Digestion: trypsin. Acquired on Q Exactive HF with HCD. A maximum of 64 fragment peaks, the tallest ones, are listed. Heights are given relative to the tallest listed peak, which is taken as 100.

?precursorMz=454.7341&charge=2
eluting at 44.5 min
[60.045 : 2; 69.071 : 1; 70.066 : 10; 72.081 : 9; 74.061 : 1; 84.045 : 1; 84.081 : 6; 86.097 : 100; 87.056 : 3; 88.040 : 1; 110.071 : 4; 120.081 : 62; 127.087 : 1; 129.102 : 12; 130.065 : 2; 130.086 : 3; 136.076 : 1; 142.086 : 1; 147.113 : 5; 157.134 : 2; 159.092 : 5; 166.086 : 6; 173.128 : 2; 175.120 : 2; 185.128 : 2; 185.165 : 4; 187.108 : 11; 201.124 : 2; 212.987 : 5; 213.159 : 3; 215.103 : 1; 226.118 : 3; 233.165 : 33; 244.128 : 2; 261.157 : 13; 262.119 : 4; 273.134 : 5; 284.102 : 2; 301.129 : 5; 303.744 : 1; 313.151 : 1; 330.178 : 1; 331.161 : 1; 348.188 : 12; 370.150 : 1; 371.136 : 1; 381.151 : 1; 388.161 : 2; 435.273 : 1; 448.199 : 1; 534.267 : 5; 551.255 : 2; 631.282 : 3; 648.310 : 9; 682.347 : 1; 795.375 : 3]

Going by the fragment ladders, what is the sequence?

The uncharged mass of the precursor at m/z 454.7341 (2+) is 907.454 Da.

For the y series, read from the C-terminus and start from water plus a proton (19.018):
y1 147.113: +128.095 = K
y3 348.188: +201.075 = a gap consistent with N + S
y4 534.267: +186.079 = W
y6 795.375: +261.108 = a gap consistent with F + N
The whole peptide (MH+) lies 113.09 above the last y ion, matching L/I

b ladder, starting at 1.007 for a proton, read from the N-terminus:
b2 261.157: +260.150 = a gap consistent with F + L/I
b 648.310: +387.153 = an unread stretch
Remainder from the last b ion to MH+ minus water: 242.14 = a gap consistent with E + L/I, or K + N

From b 261.157, y 795.375 and the neutral mass: 147.06 = F
From b 261.157, y 534.267 and the neutral mass: 114.04 = N
From b 648.310, y 348.188 and the neutral mass: 87.03 = S
From b 648.310, y 147.113 and the neutral mass: 114.05 = N

The matched peptide is LFNWSNK, calculated mass 907.455 Da. Telling L from I takes more than these masses.

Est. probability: 0.99
Ion assignments: {"147.113": "y1", "348.188": "y3", "534.267": "y4", "795.375": "y6", "261.157": "b2", "648.310": "b5", "129.102": "y1-H2O", "130.086": "y1-NH3", "244.128": "y2-NH3", "330.178": "y3-H2O", "331.161": "y3-NH3", "631.282": "b5-NH3", "233.165": "a2", "262.119": "internal FN", "273.134": "internal NW-CO", "301.129": "internal NW", "370.150": "internal NWS-H2O", "388.161": "internal NWS", "448.199": "internal FNW", "60.045": "Imm-S", "84.081": "Imm-K-NH3", "86.097": "Imm-L/I", "87.056": "Imm-N", "120.081": "Imm-F", "159.092": "Imm-W"}